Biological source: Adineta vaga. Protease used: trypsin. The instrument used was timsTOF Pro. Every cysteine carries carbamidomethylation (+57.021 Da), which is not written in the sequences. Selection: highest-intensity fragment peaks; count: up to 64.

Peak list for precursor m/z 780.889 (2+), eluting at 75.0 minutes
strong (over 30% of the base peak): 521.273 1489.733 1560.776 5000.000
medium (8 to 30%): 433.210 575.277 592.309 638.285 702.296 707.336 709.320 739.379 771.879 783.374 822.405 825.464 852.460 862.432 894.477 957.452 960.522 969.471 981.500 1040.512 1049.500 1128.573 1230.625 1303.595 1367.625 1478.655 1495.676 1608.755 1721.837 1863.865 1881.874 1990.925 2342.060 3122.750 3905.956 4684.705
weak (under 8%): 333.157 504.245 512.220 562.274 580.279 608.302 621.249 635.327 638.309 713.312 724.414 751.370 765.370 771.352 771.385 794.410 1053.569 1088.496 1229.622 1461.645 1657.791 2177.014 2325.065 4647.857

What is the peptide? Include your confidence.
APYTFELFAPYNK
Estimated confidence: confident
Close rivals: nothing close

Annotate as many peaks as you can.
1560.776 parent | 521.273 y4 | 1489.733 y12 | 592.309 y5 | 739.379 y6 | 709.320 b6 | 852.460 y7 | 1128.573 y9 | 981.500 y8 | 771.879 parent-H2O(2+) | 822.405 b7 | 969.471 b8 | 1040.512 b9 | 575.277 y5-NH3 | 638.285 int PYTFE | 433.210 b4 | 504.245 y4-NH3 | 562.274 b5-H2O | 1229.622 y10 | 794.410 a7 | 580.279 b5 | 751.370 int PYTFEL
Looks chimeric with: FGQQCLIQFEDFANHNAFR, charge 3, m/z 781.37; its peaks: 333.157 b3 | 621.249 b5 | 1495.676 y12 | 1608.755 y13 | 1721.837 y14 | 1881.874 y15